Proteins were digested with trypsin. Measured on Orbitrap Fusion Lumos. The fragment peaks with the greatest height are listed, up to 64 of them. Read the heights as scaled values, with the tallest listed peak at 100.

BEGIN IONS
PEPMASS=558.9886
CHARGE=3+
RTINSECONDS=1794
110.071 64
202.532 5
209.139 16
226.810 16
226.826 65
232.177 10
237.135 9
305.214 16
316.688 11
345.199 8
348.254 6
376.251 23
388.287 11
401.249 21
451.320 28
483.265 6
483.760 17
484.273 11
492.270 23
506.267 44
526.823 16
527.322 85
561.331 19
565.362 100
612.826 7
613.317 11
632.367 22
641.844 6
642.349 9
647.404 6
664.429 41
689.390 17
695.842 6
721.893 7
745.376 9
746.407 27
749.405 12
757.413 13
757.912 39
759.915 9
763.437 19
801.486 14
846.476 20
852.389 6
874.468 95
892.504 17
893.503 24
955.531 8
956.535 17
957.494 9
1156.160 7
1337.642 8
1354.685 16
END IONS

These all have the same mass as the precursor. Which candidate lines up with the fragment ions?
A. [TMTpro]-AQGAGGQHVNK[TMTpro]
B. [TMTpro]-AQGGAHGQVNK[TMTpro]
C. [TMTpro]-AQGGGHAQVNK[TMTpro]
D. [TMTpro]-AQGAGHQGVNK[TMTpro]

A, [TMTpro]-AQGAGGQHVNK[TMTpro].

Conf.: 0.99
Annotated peaks:
y1 451.320
y2 565.362
y3 664.429
y4 801.486
y4^2+ 401.249
b1 376.251
b3 561.331
b4 632.367
b5 689.390
b6 746.407
b7 874.468
b8^2+ 506.267
b10^2+ 612.826
y3-NH3 647.404
y10-NH3^2+ 641.844
a1 348.254
a7 846.476
internal HV-CO 209.139
internal HV 237.135
immonium H 110.071
tag ion 305.214
y10-NH3^2+ isotope 642.349